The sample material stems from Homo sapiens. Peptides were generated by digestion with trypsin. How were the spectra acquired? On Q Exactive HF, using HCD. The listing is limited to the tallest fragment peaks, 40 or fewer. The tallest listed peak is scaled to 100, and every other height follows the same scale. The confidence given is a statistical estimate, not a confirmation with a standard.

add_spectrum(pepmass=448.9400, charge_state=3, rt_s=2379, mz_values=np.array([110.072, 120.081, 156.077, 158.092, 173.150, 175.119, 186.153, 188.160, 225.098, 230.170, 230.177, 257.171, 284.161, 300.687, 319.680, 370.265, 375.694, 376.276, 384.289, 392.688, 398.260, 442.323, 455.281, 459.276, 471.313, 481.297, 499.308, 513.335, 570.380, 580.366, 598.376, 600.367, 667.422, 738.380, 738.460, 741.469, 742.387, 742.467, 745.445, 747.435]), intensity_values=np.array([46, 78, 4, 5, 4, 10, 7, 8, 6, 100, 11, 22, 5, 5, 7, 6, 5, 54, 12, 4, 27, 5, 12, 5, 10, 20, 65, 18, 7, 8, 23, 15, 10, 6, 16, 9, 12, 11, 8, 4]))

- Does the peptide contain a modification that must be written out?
  Yes. On the peptide: a TMT 6/10/11-plex tag on the N-terminus and a TMT 6/10/11-plex tag on K8.

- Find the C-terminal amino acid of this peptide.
  It is lysine (K).

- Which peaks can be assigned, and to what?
  y1: 376.276
y2: 513.335
y2^2: 257.171
y3: 600.367
y3^2: 300.687
y4: 747.435
b2: 398.260
b3: 499.308
b4: 598.376
b5: 745.445
b3-18: 481.297
b4-18: 580.366
a2: 370.265
a3: 471.313
a4: 570.380
int SH: 225.098
immonium H: 110.072
immonium F: 120.081
tag ion: 230.170

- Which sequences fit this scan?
  [TMT6plex]-PATVFSHK[TMT6plex] (confident)

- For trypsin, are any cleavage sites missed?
  No missed sites.

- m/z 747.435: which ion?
  m/z 747.435 is labelled y4, which refers to the last 4 residues (FSHK), charge 1+.

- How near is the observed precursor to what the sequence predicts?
  The calculated value is m/z 448.9395, and the resulting error is +1.1 ppm.

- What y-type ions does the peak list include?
  y1, y2, y3 and y4.